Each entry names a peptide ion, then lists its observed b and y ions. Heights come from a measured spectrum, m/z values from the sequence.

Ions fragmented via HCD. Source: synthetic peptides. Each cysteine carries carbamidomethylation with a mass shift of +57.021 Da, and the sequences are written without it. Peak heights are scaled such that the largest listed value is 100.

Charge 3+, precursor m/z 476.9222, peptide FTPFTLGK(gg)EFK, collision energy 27
> 147.113 7 [y1]
> 249.123 32 [b2]
> 294.181 10 [y2]
> 333.184 3 [y4(2+)]
> 346.176 13 [b3]
> 361.695 3 [y5(2+)]
> 418.237 2 [y6(2+)]
> 423.224 4 [y3]
> 468.761 2 [y7(2+)]
> 493.245 1 [b4]
> 542.295 6 [y8(2+)]
> 590.822 100 [y9(2+)]
> 594.292 3 [b5]
> 641.346 9 [y10(2+)]
> 665.362 6 [y4]
> 722.383 35 [y5]
> 835.467 14 [y6]
> 936.515 32 [y7]
> 1083.583 11 [y8]

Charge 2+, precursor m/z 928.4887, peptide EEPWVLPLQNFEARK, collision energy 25
> 259.092 4 [b2]
> 356.145 2 [b3]
> 374.251 4 [y3]
> 542.225 7 [b4]
> 551.804 2 [y9(2+)]
> 608.346 4 [y10(2+)]
> 641.293 24 [b5]
> 657.880 4 [y11(2+)]
> 754.377 22 [b6]
> 764.405 2 [y6]
> 799.446 100 [y13(2+)]
> 863.967 2 [y14(2+)]
> 892.464 4 [y7]
> 1102.600 91 [y9]
> 1215.684 41 [y10]
> 1314.753 11 [y11]

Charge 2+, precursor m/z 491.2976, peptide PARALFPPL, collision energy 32
> 229.155 29 [y2]
> 255.163 2 [b5(2+)]
> 325.198 2 [b3]
> 326.207 47 [y3]
> 328.698 9 [b6(2+)]
> 377.224 31 [b7(2+)]
> 396.235 2 [b4]
> 425.750 2 [b8(2+)]
> 509.319 13 [b5]
> 656.388 100 [b6]
> 657.397 30 [y6]
> 753.441 4 [b7]
> 884.535 1 [y8]

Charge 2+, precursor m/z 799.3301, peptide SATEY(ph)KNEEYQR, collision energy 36
> 159.076 23 [b2]
> 175.119 30 [y1]
> 260.124 17 [b3]
> 303.178 17 [y2]
> 389.167 8 [b4]
> 466.241 42 [y3]
> 483.736 6 [y7(2+)]
> 595.283 40 [y4]
> 605.250 43 [y8(2+)]
> 632.196 4 [b5]
> 669.772 11 [y9(2+)]
> 720.296 42 [y10(2+)]
> 724.326 42 [y5]
> 755.814 10 [y11(2+)]
> 760.291 1 [b6]
> 838.369 100 [y6]
> 874.334 5 [b7]
> 966.464 66 [y7]
> 1003.377 3 [b8]
> 1132.419 3 [b9]
> 1209.494 32 [y8]
> 1338.536 11 [y9]
> 1439.584 7 [y10]